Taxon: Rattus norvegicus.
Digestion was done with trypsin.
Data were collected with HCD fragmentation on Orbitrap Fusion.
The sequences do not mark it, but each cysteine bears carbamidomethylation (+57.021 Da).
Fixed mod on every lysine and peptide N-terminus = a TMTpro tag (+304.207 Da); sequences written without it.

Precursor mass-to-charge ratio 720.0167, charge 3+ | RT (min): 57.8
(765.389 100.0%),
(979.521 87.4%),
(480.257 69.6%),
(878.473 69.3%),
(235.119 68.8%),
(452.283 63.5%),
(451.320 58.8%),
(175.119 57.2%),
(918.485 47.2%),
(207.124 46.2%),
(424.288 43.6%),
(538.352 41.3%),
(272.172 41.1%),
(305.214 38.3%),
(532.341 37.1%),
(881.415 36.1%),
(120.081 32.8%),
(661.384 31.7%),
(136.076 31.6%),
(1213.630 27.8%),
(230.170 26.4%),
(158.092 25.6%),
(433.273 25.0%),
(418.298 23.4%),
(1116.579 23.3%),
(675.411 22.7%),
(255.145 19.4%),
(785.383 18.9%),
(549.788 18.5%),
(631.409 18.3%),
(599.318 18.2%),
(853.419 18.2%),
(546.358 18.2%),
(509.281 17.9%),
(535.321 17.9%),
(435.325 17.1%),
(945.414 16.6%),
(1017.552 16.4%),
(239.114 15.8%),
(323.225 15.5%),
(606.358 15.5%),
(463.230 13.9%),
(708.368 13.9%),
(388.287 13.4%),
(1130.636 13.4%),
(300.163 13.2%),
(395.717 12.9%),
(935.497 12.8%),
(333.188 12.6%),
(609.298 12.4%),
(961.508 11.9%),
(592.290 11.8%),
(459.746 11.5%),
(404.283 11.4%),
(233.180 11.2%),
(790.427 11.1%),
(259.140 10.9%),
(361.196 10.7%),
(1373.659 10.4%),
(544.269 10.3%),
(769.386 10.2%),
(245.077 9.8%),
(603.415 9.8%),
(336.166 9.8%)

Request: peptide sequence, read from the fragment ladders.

From precursor m/z 720.0167 and charge 3+, the neutral mass comes to 2157.028 Da.

Start at 19.018 (water plus a proton) and follow the y series from the C-terminus:
y1 175.119: +156.101 = R
y3 333.188: +158.069 = a mass that would fit A + S, or G + T
y4 480.257: +147.069 = F
y5 609.298: +129.041 = E
y6 708.368: +99.070 = V
y7 765.389: +57.021 = G
y8 878.473: +113.084 = L/I
y9 979.521: +101.048 = T
y10 1116.579: +137.058 = H
y11 1213.630: +97.051 = P
y12 1373.659: +160.029 = C(+57.02)
What is left from the last y ion to MH+: 784.38 = a gap, not read here

The b ladder begins at 1.007 (a proton) and is read from the N-terminus:
b1 452.283: +451.276 = F with the terminal +304.21
b2 599.318: +147.035 = M(+15.99)
b(n) 785.383: +186.065 = a mass that would fit W, or A + D, or E + G
b(n) 945.414: +160.031 = C(+57.02)

These singly charged ions give only part of the sequence: FM(ox)[gap 186.065]CPHTLGVEF[gap 158.069]R. L stands for leucine or isoleucine, which have the same mass.

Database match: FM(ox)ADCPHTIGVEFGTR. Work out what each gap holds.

AD accounts for the 186.065 gap (calc. 186.064).
GT accounts for the 158.069 gap (calc. 158.069).
Its calculated mass is 2157.031 Da, and the precursor gives 2157.028.

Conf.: 0.99
Assignments: y1 at 175.119 | y3 at 333.188 | y4 at 480.257 | y5 at 609.298 | y6 at 708.368 | y7 at 765.389 | y8 at 878.473 | y9 at 979.521 | y10 at 1116.579 | y11 at 1213.630 | y12 at 1373.659 | b1 at 452.283 | b2 at 599.318 | b4 at 785.383 | b5 at 945.414 | y1-17 at 158.092 | y2-17 at 259.140 | y4-17 at 463.230 | y9-18 at 961.508 | y10-18(2+) at 549.788 | b2-64 at 535.321 | b3-64 at 606.358 | b5-64 at 881.415 | a1 at 424.288 | int PH-28 at 207.124 | int PH at 235.119 | int HT at 239.114 | int PHT at 336.166 | imm F at 120.081 | whole tag at 305.214